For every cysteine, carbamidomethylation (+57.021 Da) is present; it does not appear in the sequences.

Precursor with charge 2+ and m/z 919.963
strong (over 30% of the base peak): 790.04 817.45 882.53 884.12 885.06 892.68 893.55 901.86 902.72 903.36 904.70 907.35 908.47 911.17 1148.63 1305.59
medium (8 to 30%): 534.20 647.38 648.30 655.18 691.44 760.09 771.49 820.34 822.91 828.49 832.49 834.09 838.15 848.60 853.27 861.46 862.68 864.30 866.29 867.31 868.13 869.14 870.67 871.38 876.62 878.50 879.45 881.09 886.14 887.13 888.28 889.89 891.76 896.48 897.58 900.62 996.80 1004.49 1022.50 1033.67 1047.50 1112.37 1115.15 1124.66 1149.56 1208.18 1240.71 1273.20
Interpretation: VFSDEITETGLLDMLR, probability 90%
Modifications: none
Molecular formula: C80H131N19O28S
Monoisotopic mass: 1837.9132 Da
Explained intensity: 19%
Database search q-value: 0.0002
Measured neutral mass: 1837.911 Da
Residues whose order the peaks leave open: V1-I6, E8-T9, G10-L11, D13-R16
Assignments:
534.20 → y4
647.38 → y5
817.45 → y7
1047.50 → y9
1148.63 → y10
1022.50 → b9
1305.59 → b12
903.36 → b8-H2O
1004.49 → b9-H2O
911.17 → p-H2O++
1149.56 → y10 iso1

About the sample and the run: Only two runs are present: one labelled as a control and one labelled 'PDSSalt', probably a salt treatment or a different sample type. Enzymatic digestion was performed using trypsin. MS2 fragmentation method: CID. Fragment m/z values are accurate only to about 0.5.